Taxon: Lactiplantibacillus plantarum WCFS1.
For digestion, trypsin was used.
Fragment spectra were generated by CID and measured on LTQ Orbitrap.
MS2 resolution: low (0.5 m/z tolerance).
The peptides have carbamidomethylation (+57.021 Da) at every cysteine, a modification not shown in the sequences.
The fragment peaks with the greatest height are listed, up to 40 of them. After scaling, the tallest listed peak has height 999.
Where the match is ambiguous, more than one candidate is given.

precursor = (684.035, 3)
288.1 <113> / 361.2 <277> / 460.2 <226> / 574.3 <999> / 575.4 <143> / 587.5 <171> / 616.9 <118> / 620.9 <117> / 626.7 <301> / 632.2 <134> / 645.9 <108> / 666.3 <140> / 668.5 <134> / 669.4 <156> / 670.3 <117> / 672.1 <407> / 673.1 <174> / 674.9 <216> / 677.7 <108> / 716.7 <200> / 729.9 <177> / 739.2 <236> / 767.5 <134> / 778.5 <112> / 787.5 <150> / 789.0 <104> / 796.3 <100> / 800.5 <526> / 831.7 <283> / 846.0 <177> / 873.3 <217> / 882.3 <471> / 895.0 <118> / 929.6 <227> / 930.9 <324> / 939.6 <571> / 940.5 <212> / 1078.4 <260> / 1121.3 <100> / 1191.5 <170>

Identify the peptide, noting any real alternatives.
TADTKDKPTYEIINVVSR
ID confidence: 99%
Competing matches: -

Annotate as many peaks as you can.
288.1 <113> [b3] / 361.2 <277> [y3] / 460.2 <226> [y4] / 574.3 <999> [y5] / 575.4 <143> [y5 M+1] / 587.5 <171> [?] / 616.9 <118> [b11-18(2+)] / 620.9 <117> [?] / 626.7 <301> [?] / 632.2 <134> [b6] / 645.9 <108> [y11(2+)] / 666.3 <140> [?] / 668.5 <134> [?] / 669.4 <156> [y6-18] / 670.3 <117> [?] / 672.1 <407> [?] / 673.1 <174> [?] / 674.9 <216> [?] / 677.7 <108> [?] / 716.7 <200> [?] / 729.9 <177> [b13-18(2+)] / 739.2 <236> [b13(2+)] / 767.5 <134> [y13(2+)] / 778.5 <112> [?] / 787.5 <150> [?] / 789.0 <104> [?] / 796.3 <100> [b14(2+)] / 800.5 <526> [y7] / 831.7 <283> [y14(2+)] / 846.0 <177> [?] / 873.3 <217> [?] / 882.3 <471> [y15(2+)] / 895.0 <118> [b16(2+)] / 929.6 <227> [y8] / 930.9 <324> [?] / 939.6 <571> [y16(2+)] / 940.5 <212> [?] / 1078.4 <260> [?] / 1121.3 <100> [?] / 1191.5 <170> [?]

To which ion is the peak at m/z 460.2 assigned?
m/z 460.2 is due to y4, that is, the last 4 residues (VVSR), charge 1+.